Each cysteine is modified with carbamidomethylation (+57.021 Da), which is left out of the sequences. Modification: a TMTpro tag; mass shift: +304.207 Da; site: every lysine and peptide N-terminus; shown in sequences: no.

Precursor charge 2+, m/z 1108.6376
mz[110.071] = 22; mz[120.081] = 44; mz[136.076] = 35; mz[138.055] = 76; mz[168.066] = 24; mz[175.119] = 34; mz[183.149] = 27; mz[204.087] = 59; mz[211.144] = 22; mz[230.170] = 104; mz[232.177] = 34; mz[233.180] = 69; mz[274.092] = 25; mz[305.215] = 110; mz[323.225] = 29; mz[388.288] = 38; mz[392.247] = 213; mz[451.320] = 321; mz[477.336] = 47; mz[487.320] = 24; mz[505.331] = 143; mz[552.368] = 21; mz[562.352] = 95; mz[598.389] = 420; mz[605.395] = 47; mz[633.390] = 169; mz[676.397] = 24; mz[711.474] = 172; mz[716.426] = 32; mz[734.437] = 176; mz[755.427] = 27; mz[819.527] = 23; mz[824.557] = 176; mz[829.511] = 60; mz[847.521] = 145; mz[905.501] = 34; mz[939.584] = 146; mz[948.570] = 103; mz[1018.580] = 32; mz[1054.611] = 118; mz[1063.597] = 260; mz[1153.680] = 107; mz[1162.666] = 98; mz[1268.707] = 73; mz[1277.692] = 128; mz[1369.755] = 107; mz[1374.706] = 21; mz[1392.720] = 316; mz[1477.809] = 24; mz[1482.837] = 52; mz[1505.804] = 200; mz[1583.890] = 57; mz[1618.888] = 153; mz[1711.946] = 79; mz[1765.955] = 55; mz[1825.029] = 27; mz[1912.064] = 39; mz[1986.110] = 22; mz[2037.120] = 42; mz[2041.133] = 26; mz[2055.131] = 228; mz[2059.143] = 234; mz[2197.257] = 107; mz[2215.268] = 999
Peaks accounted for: [(451.320, "y1"), (598.389, "y2"), (711.474, "y3"), (824.557, "y4"), (939.584, "y5"), (1054.611, "y6"), (1153.680, "y7"), (1268.707, "y8"), (1369.755, "y9"), (1482.837, "y10"), (1583.890, "y11"), (1711.946, "y13"), (1825.029, "y14"), (392.247, "b1"), (505.331, "b2"), (562.352, "b3"), (633.390, "b4"), (734.437, "b5"), (847.521, "b6"), (948.570, "b7"), (1063.597, "b8"), (1162.666, "b9"), (1277.692, "b10"), (1392.720, "b11"), (1505.804, "b12"), (1618.888, "b13"), (1765.955, "b14"), (487.320, "b2-H2O"), (716.426, "b5-H2O"), (829.511, "b6-H2O"), (1374.706, "b11-H2O"), (477.336, "a2"), (605.395, "a4"), (819.527, "a6"), (1477.809, "a12"), (120.081, "immonium F"), (305.215, "intact tag")]
Possible peptides:
* SIGATLTDVDDLIFK (confidence 99%)
Molecular formula: C88[13C]14H168N18[15N]4O31
Error: +0.4 ppm
Explained intensity: 65%
Bond coverage: 14 of 14
Source protein: Vacuolar protein sorting 13 homolog C (Vps13c, A0A8I5ZMR7)
Position in protein: 3339-3353
Species: Rattus norvegicus
Order taken from the database: none

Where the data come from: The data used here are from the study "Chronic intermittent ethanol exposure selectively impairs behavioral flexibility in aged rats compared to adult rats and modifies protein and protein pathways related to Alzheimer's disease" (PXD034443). The sample analysed here came from Rattus norvegicus. Recorded for this sample: material: hippocampus; time: aged (70 weeks old at start); tmt mix: ethanol gavage and water gavage rats; fraction: 4. Protein digestion was performed with trypsin. Which instrument? Q Exactive HF.